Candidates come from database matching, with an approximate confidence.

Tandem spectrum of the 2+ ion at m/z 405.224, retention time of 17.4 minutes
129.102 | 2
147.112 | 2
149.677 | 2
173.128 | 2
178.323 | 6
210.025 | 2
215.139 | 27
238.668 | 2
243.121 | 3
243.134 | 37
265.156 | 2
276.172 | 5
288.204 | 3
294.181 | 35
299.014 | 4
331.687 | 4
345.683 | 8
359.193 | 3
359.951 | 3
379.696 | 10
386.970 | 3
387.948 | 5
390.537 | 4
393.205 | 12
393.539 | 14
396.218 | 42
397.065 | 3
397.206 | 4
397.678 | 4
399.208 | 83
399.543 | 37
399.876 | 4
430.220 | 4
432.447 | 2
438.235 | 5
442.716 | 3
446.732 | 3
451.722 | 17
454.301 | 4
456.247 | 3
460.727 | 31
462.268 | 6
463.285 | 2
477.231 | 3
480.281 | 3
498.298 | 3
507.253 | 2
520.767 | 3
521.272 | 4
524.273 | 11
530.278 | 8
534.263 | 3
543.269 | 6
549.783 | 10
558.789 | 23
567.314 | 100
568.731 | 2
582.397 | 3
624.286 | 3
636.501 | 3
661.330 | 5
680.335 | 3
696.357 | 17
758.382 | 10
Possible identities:
  LESYGIK: more likely than not
Neutral mass: 808.433 Da
Ions assigned:
  129.102 y1-H2O+
  147.112 y1+
  215.139 a2+
  243.134 b2+
  396.218 parent-H2O++
  462.268 y4-H2O+
  480.281 y4+
  567.314 y5+
  696.357 y6+

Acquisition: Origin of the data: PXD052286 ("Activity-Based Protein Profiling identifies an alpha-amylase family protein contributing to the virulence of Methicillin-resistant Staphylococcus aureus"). Species sampled: Staphylococcus aureus. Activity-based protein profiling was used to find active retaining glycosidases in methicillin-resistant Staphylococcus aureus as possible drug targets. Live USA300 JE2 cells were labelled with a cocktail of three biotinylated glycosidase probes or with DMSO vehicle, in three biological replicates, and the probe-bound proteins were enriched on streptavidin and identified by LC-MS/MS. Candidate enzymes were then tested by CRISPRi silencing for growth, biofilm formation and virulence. Conditions of this sample: strain: USA300 JE2; material: cells; medium: tryptic soy agar with 100 mM MgCl2; time: 24 h growth; extract: streptavidin enrichment of probe-labelled proteins. Peptides were produced with trypsin as the protease. Precursors were fragmented using CID; instrument: LTQ Orbitrap.